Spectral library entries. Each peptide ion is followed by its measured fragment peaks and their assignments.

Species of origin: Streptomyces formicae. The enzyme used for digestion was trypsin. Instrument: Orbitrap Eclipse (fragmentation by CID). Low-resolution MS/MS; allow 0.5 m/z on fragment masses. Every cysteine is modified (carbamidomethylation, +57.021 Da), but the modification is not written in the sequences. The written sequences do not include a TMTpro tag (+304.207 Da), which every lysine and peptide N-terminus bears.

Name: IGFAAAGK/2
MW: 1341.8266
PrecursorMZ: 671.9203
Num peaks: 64
230.2 5
232.1 1
305.1 8
388.2 3
390.3 18 a1
417.8 1
418.3 62 b1
419.3 1 b1 13C
451.3 9 y1
452.2 2 y1 13C
475.3 11 b2
508.3 40 y2
509.4 2 y2 13C
579.4 38 y3
594.3 5 a3
618.4 5
622.4 34 b3
623.4 2 b3 13C
649.5 1
650.4 33 y4
651.3 2 y4 13C
662.9 17 p-H2O++
663.5 2
693.1 2
693.5 30 b4
694.3 5 b4 13C
721.5 32 y5
722.4 2 y5 13C
764.4 34 b5
765.4 3 b5 13C
766.0 1
835.5 40 b6
836.5 3 b6 13C
868.5 16 y6
869.5 3 y6 13C
892.5 13 b7
893.6 3 b7 13C
910.4 2
925.0 2
925.6 100 y7
926.5 14 y7 13C
927.3 2
1038.5 11
1110.6 5
1111.6 3
1113.7 28
1114.6 2
1164.8 2
1167.6 3
1168.6 2
1170.6 2
1181.7 17
1182.3 2
1182.7 50
1183.6 18
1184.7 21
1185.7 62
1186.0 2
1186.7 49
1187.2 3
1187.7 56
1188.7 44
1189.6 6
1211.6 2
Probability correct: 99%

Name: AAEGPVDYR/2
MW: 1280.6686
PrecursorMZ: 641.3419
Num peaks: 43
206.0 1
321.1 4 y2-NH3
338.2 72 y2
339.1 4
376.3 4 b1
436.1 1
447.2 2 b2
449.7 1
453.2 1 y3
563.3 1
576.3 17 b3
583.3 2
584.1 1
620.2 2
623.4 2
629.3 2
632.3 1
632.6 2
633.3 3 b4
706.4 12 y6
707.4 1 y6 13C
720.4 2
721.4 3
796.4 1
797.4 2
829.4 4 b6
835.4 2
874.4 1
898.6 1
906.4 4 y8
943.5 1
944.5 100 b7
945.5 8 b7 13C
1052.4 2
1107.5 2
1120.5 3
1121.5 7
1122.5 2
1123.5 2
1124.5 7
1125.5 7
1126.5 8
1127.5 5
Probability correct: 99%

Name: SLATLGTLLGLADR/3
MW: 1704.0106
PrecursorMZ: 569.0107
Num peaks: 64
175.0 3 y1
261.2 3
290.1 13 y2
291.1 3
361.1 15 y3
362.1 4 y3 13C
386.7 5
387.2 4
395.7 3
424.3 4
424.7 2
445.3 3
449.2 4
449.7 2
451.3 4
465.8 10 b7-H2O++
466.3 5
466.7 2
474.2 15 y4
474.8 10 b7++
475.3 12
488.1 3
495.8 3
505.9 3
508.9 4
522.3 44 b8-H2O++
522.8 54
523.4 11
531.3 100 y5
531.9 26
532.4 29
533.3 3
537.3 3
538.4 4
551.3 4
557.4 26
563.0 4
576.3 5 b3
578.8 5
579.3 9 b9-H2O++ or b9-NH3++
587.8 33 b9++
588.4 49
589.0 5
601.3 5
616.3 17
616.9 28 b10++
617.4 7
644.4 26 y6
645.4 13 y6 13C
659.4 3 b4-H2O
664.3 3
673.0 13 b11++
673.6 33
677.4 5 b4
678.4 4
708.3 10
708.9 35 b12++
709.5 9
757.5 3 y7
790.4 2 b5
878.4 4
897.5 5 y9-H2O
898.5 6 y9-NH3
915.5 2 y9
Probability correct: 99%

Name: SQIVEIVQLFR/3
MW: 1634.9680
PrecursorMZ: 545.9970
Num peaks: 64
175.1 6 y1
229.1 3
317.2 5
322.2 52 y2
323.2 6
331.6 2
366.7 21 b4++
367.2 2
388.3 5 y6++
431.3 29 b5++
431.8 7
433.3 25
435.3 15 y3
436.3 3 y3 13C
449.3 2
451.3 3
452.8 7 y7++
453.3 3
461.3 3
472.2 7
472.8 5
475.2 3
485.8 2
487.8 64 b6++
488.3 17
488.8 2
489.3 3
496.4 2
496.8 3
502.4 10 y8++ or b2-H2O
511.3 3
518.4 18
519.2 2
520.3 7 b2
528.3 13 b7-H2O++
529.3 5
529.8 2
532.4 3
537.2 50 b7++
537.9 8
563.3 31 y4
564.3 4 y4 13C
601.4 18 b8++
601.9 3
633.4 22 b3
634.4 4 b3 13C
658.0 100 b9++
659.0 2
662.4 32 y5
663.1 2
663.5 4
731.4 13 b10++
732.0 12
732.5 7
733.5 2
757.5 2
775.5 10 y6
776.5 4 y6 13C
861.5 18 b5
862.5 5 b5 13C
904.5 20 y7
905.5 4 y7 13C
974.6 2 b6
1003.6 2 y8
Probability correct: 99%

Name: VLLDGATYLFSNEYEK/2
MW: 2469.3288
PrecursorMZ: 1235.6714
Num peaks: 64
404.3 16 b1
451.3 12 y1
517.4 15 b2
518.4 4 b2 13C
580.4 9 y2
630.5 13 b3
631.5 5 b3 13C
743.5 14 y3
744.5 8 y3 13C
745.5 64 b4
746.5 30 b4 13C
802.6 8 b5
845.6 4 a6
872.5 8 y4
873.5 24 b6
874.5 13 b6 13C
956.6 7 b7-H2O
957.6 5
974.7 17 b7
975.6 12 b7 13C
986.5 11 y5
987.5 6 y5 13C
1073.5 37 y6
1074.6 31 y6 13C
1084.1 4
1115.5 5
1119.7 17 b8-H2O
1120.7 20
1121.6 8
1137.7 19 b8
1138.7 16 b8 13C
1218.2 4
1220.6 29 y7
1221.6 29
1222.6 5
1250.7 19 b9
1251.7 20
1333.7 25 y8
1334.7 33
1335.7 6
1397.8 17 b10
1398.8 28
1399.8 6
1485.8 7
1496.7 14 y9
1497.8 26
1498.8 7
1597.8 14 y10
1598.8 33 b12
1599.8 12 b12 13C
1669.8 6
1708.8 9 y12-NH3
1709.8 6 y12-NH3 13C
1725.9 37 y12
1726.8 100
1727.8 29
1728.9 20
1729.9 5
1840.9 10 y13
1841.9 25
1842.9 7
1892.0 9
1954.9 17
1955.9 5
Probability correct: 99%